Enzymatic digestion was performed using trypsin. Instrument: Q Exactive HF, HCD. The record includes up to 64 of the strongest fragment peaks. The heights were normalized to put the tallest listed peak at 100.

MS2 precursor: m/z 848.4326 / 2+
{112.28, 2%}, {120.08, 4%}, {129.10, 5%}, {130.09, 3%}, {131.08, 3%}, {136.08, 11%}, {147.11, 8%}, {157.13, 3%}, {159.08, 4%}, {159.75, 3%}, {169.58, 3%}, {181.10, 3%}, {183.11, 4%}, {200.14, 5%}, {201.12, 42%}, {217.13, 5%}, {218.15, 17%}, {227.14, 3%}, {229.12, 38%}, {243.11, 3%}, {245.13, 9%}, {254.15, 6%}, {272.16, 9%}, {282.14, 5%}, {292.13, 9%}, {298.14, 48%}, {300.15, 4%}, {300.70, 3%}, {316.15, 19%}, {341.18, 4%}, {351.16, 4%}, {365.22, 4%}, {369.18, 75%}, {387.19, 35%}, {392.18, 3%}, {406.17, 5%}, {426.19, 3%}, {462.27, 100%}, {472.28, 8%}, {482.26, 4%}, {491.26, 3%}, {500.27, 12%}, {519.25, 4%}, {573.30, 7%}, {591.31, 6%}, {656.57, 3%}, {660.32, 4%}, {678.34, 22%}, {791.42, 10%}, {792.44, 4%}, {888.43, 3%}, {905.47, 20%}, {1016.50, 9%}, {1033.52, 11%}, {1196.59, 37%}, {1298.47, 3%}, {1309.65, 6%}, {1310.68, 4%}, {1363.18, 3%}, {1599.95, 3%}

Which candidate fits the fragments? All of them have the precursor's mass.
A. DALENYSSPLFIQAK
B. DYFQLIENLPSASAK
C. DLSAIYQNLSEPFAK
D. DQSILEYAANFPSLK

Answer: C
A count of matched b and y ions gives 3 for A, 2 for B, 14 for C and 1 for D.

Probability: 0.99
Ions assigned:
imm(F) 120.08
y1-H2O 129.10
y1-NH3 130.09
int(SA-CO) 131.08
imm(Y) 136.08
y1 147.11
int(SA) 159.08
y2-H2O 200.14
a2 201.12
int(PF-CO) 217.13
y2 218.15
b2 229.12
int(QN) 243.11
int(PF) 245.13
int(LSA-H2O) 254.15
int(LSA) 272.16
int(YQ) 292.13
b3-H2O 298.14
b3 316.15
y3 365.22
b4-H2O 369.18
b4 387.19
int(YQN) 406.17
y4 462.27
a5 472.28
b5-H2O 482.26
b5 500.27
int(IYQN) 519.25
y5-H2O 573.30
y5 591.31
y6 678.34
y7 791.42
y8 905.47
y9-NH3 1016.50
y9 1033.52
y10 1196.59